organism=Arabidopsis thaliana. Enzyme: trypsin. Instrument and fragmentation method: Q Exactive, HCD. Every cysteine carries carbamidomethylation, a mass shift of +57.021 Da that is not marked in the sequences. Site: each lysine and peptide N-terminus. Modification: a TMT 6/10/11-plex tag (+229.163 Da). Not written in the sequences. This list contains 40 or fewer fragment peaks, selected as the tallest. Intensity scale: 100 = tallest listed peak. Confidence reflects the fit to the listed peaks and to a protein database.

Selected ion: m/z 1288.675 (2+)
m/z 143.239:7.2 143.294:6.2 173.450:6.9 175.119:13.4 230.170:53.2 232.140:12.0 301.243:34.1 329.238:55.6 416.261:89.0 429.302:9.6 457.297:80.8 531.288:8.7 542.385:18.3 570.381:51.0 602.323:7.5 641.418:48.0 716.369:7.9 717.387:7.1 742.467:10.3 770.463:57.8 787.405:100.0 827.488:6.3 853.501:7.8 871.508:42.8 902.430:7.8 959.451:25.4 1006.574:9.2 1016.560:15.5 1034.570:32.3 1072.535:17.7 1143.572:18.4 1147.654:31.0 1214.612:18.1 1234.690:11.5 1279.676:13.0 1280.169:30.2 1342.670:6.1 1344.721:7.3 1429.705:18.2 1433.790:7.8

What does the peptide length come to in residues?
Number of residues: 23.

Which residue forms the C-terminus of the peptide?
Arginine, symbol R.

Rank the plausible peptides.
VQLAETYLSQAALGDANADAIGR
P(correct): 99%
Other candidates: none close

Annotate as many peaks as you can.
787.405: y8 | 416.261: y4 | 457.297: b2 | 770.463: b5 | 329.238: b1 | 230.170: whole tag | 570.381: b3 | 641.418: b4 | 871.508: b6 | 301.243: a1 | 1034.570: b7 | 1147.654: b8 | 1280.169: p-NH3++ | 959.451: y10 | 1143.572: y12 | 542.385: a3 | 1429.705: y15 | 1214.612: y13 | 1072.535: y11 | 1016.560: b7-H2O | 175.119: y1 | 1279.676: p-H2O++ | 232.140: y2 | 1234.690: b9 | 742.467: a5 | 429.302: a2 | 1006.574: a7 | 531.288: y5 | 716.369: y7 | 1433.790: b11 | 853.501: b6-H2O | 902.430: y9 | 602.323: y6 | 1342.670: y14

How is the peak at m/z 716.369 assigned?
The peak at m/z 716.369 belongs to y7, i.e. the last 7 residues (NADAIGR), charge 1+.